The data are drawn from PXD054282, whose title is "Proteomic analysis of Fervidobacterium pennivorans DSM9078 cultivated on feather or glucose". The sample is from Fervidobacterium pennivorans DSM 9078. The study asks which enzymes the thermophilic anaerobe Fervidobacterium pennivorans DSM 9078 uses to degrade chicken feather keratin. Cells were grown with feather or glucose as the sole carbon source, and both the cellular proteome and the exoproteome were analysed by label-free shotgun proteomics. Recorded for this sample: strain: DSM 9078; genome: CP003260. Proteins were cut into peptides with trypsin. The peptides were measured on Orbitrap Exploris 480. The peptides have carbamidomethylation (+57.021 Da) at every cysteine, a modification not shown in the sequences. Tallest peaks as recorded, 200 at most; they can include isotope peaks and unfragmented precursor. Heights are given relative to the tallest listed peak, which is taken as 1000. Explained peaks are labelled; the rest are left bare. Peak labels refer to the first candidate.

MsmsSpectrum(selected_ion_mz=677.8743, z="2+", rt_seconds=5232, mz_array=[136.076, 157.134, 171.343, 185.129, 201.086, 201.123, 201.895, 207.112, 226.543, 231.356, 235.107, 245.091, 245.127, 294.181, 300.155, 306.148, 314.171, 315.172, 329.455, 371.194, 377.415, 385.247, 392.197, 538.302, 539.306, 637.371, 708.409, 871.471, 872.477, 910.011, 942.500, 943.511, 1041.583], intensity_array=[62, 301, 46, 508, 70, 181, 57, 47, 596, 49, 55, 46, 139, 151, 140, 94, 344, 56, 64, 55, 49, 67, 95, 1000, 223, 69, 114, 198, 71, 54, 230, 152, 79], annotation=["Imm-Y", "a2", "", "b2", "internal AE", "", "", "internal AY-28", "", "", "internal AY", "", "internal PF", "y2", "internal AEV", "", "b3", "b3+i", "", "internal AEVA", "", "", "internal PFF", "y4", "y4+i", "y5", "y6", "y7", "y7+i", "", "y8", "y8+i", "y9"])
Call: LAEVAYAVPFFK [99%]
PTMs: none; Molecular formula: C68H99N13O16; Monoisotopic mass: 1353.7333 Da; Precursor mass error: +0.6 ppm; Intensity explained: 76%; Source protein: Tripartite tricarboxylate transporter substrate binding protein (Ferpe_0139, H9U9V1)